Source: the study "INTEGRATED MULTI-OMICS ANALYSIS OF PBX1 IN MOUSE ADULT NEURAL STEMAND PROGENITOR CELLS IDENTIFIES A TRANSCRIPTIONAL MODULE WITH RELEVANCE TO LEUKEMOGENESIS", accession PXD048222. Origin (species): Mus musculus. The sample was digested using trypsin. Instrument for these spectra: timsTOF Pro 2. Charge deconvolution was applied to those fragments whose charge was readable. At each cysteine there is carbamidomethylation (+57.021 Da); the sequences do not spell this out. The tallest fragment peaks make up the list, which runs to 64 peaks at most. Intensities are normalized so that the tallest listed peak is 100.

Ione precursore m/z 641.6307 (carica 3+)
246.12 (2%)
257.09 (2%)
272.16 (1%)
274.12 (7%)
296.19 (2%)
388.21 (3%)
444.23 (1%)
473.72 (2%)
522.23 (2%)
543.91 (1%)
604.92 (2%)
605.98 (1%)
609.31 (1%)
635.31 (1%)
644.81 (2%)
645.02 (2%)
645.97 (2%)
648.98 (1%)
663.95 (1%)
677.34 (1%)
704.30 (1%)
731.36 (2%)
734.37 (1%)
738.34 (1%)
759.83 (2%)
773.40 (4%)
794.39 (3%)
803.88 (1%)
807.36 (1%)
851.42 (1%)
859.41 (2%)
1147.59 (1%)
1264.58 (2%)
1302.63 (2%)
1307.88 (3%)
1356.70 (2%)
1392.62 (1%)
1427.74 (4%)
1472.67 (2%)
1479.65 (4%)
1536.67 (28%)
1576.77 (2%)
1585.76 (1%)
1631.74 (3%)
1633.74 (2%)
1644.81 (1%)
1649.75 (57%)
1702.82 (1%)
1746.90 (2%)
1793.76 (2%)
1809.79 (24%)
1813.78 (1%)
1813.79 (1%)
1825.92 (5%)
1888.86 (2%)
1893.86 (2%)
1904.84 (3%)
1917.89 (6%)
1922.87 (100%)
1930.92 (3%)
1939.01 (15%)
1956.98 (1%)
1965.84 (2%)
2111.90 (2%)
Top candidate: LCLGSEM[Oxidation]GLSSHLQSCK
Confidence in the match: confident
Molecular formula: C77H131N23O28S3
Calculated mass: 1921.8696 Da
Intensity explained: 67%
Bonds covered: 9 of 16
Observed mass: 1921.870 Da
Order taken from the database: E6-L9, S11-H12, Q14-K17
Matched peaks:
ion	m/z
b4	444.23
y8++	473.72
y4	522.23
y5	635.31
y14-H2O++	759.83
y7	859.41
y12	1392.62
y14-CH4SO	1472.67
y13	1479.65
y14	1536.67
y15-CH4SO	1585.76
y15-H2O	1631.74
y15	1649.75
y16	1809.79
parent	1922.87